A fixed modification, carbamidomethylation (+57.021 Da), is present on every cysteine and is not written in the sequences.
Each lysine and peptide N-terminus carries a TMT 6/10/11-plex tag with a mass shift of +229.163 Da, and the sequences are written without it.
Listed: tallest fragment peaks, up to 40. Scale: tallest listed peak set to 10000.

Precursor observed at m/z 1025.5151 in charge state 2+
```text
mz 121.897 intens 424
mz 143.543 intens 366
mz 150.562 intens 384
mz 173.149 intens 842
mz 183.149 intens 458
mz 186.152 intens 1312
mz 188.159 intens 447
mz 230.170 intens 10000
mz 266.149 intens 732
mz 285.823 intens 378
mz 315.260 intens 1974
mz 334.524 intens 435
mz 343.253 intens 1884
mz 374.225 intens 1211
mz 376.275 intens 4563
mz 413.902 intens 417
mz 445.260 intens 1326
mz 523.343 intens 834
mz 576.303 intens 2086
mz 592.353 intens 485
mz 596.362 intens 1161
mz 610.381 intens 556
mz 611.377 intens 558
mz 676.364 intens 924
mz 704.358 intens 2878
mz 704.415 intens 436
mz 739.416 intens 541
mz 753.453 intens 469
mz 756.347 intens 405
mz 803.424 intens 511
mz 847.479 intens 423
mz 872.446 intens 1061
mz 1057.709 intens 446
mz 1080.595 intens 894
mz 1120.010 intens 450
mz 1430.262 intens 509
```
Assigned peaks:
| m/z | ion |
|---|---|
| 230.170 | cleaved tag |
| 374.225 | b2 |
| 376.275 | y1 |
| 445.260 | b3 |
| 576.303 | b4 |
| 592.353 | y3 |
| 676.364 | a5 |
| 704.358 | b5 |
| 739.416 | y4 |
| 803.424 | b6 |
| 872.446 | b7-98 |
| 1080.595 | y7 |
Match: GSAMQVS(ph)PLMFTDK
Match probability: 0.99
Mods: phosphorylation on S7
Molecular formula: C81[13C]8H147N18[15N]2O28PS2
Calculated monoisotopic mass: 2049.0082 Da
Mass error: +3.6 ppm
Matched intensity: 62%
Bonds covered: 9 of 13
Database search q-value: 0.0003
Protein's organism: Homo sapiens

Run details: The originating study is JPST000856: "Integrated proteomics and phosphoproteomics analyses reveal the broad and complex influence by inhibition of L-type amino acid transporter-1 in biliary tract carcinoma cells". The sample under study is from Homo sapiens. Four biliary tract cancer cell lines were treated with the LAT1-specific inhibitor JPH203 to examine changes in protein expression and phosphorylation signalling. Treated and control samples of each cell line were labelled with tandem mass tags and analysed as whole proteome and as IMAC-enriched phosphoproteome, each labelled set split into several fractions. The sample: strain: HuCCT1; material: biliary tract cancer cells; extract: IMAC phosphopeptide enrichment. Digestion was done with trypsin. Data acquired on Q Exactive.